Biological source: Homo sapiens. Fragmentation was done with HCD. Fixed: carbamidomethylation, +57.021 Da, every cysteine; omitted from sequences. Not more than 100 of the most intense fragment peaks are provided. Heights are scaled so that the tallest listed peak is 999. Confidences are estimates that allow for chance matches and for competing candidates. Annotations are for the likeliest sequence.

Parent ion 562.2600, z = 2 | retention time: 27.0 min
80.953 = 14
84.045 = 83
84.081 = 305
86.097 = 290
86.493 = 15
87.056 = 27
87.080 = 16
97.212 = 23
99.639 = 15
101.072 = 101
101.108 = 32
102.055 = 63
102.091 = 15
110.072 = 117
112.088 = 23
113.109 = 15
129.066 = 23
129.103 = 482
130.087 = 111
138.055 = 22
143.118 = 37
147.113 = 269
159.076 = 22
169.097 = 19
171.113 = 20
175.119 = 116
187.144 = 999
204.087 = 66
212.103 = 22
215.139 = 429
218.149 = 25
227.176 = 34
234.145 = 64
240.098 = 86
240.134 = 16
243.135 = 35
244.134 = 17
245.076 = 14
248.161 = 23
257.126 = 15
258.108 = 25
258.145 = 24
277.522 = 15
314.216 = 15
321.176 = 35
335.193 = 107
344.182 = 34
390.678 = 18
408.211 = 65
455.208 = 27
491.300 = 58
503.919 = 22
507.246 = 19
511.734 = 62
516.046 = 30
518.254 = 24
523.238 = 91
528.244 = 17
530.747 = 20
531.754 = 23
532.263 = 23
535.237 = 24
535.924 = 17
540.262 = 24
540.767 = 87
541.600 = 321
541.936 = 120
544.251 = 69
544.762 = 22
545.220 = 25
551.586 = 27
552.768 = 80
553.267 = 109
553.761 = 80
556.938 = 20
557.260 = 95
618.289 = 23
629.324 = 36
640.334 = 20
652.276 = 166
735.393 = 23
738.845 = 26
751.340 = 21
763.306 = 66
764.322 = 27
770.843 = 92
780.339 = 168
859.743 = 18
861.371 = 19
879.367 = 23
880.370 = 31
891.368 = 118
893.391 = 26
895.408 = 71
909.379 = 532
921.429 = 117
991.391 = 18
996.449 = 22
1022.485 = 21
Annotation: Imm-E-H2O = 84.045; Imm-K-NH3 = 84.081; Imm-L/I = 86.097; Imm-Q = 101.072; Imm-K = 101.108; Imm-E = 102.055; y1-H2O = 129.103; y1-NH3 = 130.087; y1 = 147.113; a2 = 187.144; b2 = 215.139; y2 = 234.145; int. EQ-H2O = 240.098; int. LE = 243.135; int. ED = 245.076; int. EQ = 258.108; y3 = 321.176; b3 = 344.182; y7++ = 390.678; y4 = 408.211; b4-NH3 = 455.208; y9++ = 511.734; y5 = 523.238; y6 = 652.276; y7-NH3 = 763.306; y7 = 780.339; y8-H2O = 891.368; y8 = 909.379
Rank 1: TLEQEDSSSK
ID confidence: almost certain
Other contenders: none close
Mods: none
Calculated monoisotopic mass: 1122.5041 Da
Intensity explained: 62%
Bond coverage: 9 of 9
Protein: Probable helicase senataxin (SETX, Q7Z333)
Order not shown by the fragments: none